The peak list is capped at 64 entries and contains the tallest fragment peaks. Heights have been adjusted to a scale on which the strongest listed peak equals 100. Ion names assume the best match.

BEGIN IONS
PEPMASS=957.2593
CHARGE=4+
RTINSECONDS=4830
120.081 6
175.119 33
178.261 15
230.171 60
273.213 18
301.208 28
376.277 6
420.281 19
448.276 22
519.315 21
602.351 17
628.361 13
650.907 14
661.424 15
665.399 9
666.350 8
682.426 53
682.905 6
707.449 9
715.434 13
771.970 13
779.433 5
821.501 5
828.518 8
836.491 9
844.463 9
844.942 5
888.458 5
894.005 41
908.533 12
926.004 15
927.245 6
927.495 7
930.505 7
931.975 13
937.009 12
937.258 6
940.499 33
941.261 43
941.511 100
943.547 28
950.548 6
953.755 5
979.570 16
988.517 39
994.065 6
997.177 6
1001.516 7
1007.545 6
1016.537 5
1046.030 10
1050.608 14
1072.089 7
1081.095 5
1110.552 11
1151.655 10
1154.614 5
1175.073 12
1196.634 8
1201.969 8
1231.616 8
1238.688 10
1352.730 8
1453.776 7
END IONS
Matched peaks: 120.081 (immonium F); 175.119 (y1); 230.171 (whole tag); 273.213 (a1); 301.208 (b1); 420.281 (a2); 448.276 (b2); 519.315 (b3); 602.351 (b4-CH4SO); 628.361 (y12++); 665.399 (y6-NH3); 666.350 (b4); 682.426 (y6); 682.905 (b8++); 715.434 (b5-CH4SO); 779.433 (b5); 821.501 (y7-NH3); 828.518 (b6-CH4SO); 844.942 (y16++); 888.458 (y17++); 908.533 (y8-NH3); 926.004 (b12++); 931.975 (y18++); 940.499 (y24+++); 941.261 (prec-CH4SO++++); 941.511 (prec-CH4SO++++ 13C); 943.547 (b7-CH4SO); 979.570 (y9-NH3); 988.517 (y19++); 1007.545 (b7); 1016.537 (y26+++); 1046.030 (y20++); 1050.608 (y10-NH3); 1110.552 (y21++); 1151.655 (y11-NH3); 1175.073 (y22++); 1231.616 (y23++); 1238.688 (y12-NH3); 1352.730 (y13-NH3); 1453.776 (y14-NH3)
Rank 1: (tmt)-AFAM(ox)IIDK(tmt)LEEDISSSMTNSTAASRPPVTLR - 99%
Mods: a TMT 6/10/11-plex tag on the N-terminus, oxidation on M4 and a TMT 6/10/11-plex tag on K8; Molecular formula: C159[13C]8H279N41[15N]2O54S2; Theoretical neutral mass: 3825.0058 Da; Explained intensity: 77%; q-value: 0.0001; Residues the ladder does not order: I6-D7, S16-N19, S20-R25, P26-L30

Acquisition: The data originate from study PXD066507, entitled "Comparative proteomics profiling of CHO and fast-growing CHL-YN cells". Organism(s): Cricetulus griseus. Conditions of this sample: tmt channels: CHO-K1-IgG cells, CHL-YN-IgG cells, lung tissue (triplicates); fraction: 24. enzyme=trypsin. The fragmentation method was HCD, and the measurements were made on Orbitrap Fusion Lumos.